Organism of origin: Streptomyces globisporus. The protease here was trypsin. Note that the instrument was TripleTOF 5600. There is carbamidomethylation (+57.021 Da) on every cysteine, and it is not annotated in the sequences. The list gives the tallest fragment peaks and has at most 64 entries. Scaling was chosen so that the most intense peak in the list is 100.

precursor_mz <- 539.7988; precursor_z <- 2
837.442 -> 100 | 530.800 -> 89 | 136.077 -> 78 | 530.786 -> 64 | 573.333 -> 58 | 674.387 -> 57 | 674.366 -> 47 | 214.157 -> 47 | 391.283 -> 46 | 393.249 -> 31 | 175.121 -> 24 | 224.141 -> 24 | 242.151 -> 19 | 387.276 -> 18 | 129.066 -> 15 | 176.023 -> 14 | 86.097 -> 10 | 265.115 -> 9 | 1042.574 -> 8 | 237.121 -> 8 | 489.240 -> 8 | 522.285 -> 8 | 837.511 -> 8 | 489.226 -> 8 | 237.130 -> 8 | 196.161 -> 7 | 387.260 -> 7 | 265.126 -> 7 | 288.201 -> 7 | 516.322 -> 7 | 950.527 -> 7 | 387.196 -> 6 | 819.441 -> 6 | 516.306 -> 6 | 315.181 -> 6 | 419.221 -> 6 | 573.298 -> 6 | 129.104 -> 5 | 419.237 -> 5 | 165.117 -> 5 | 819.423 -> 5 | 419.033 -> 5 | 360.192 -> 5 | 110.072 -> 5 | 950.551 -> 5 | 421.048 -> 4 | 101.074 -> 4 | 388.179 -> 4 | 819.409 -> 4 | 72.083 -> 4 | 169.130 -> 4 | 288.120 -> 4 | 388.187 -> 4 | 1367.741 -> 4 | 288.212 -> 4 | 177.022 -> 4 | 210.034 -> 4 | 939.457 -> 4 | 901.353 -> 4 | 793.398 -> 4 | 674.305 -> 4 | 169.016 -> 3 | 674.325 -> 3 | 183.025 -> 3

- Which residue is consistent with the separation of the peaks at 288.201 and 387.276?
  Measured gap 99.075 versus residue mass 99.068: a match to valine (V).

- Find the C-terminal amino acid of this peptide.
  Arginine (R)

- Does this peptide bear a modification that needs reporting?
  None to report.

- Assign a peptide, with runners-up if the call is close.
  QIYTGEVLR
Assignment confidence: very high, 99%

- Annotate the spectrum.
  {"72.083": "V immonium", "86.097": "L/I immonium", "136.077": "Y immonium", "175.121": "y1", "214.157": "a2", "224.141": "b2-18", "237.121": "int YT-28", "242.151": "b2", "265.115": "int YT", "288.120": "int TGE", "288.201": "y2", "387.196": "b3-18", "387.276": "y3", "388.187": "b3-17", "419.221": "y7^2", "489.240": "b4-17", "516.306": "y4", "530.786": "precursor-18^2", "573.333": "y5", "674.305": "b6-18", "674.387": "y6", "819.441": "y7-18", "837.442": "y7", "950.527": "y8"}